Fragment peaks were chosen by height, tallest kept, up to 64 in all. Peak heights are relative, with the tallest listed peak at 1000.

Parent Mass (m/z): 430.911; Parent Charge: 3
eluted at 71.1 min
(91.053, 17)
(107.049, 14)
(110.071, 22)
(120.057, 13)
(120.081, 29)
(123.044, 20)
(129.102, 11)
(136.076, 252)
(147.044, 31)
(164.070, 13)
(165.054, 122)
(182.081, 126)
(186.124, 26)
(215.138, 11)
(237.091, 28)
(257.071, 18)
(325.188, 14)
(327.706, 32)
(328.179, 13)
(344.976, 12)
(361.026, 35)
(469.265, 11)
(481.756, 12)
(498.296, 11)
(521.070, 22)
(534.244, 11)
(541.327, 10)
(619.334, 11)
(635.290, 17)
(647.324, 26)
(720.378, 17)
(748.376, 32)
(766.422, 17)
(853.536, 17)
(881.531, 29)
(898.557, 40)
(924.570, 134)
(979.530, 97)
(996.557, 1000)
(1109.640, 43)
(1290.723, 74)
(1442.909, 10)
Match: NVERRILDLY
Conf.: 0.90
Modifications: none
Theoretical neutral mass: 1289.7092 Da
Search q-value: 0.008
Source protein: Lysine-specific demethylase 5C (KDM5C, P41229)
Residues: 104-113
Organism: Homo sapiens
Residues whose order the peaks leave open: N1-L7
Peak annotations: [(136.076, "imm Y"), (164.070, "y1-H2O+"), (182.081, "y1+"), (186.124, "a2+"), (853.536, "a7+"), (881.531, "b7+"), (979.530, "b8-NH3+"), (996.557, "b8+"), (1109.640, "b9+")]

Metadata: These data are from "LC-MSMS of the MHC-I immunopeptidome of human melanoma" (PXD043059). Sample species: Homo sapiens. Sample conditions: extract: MHC class I immunoprecipitated peptides. The peptides were analyzed without enzymatic digestion. Measured on orbitrap.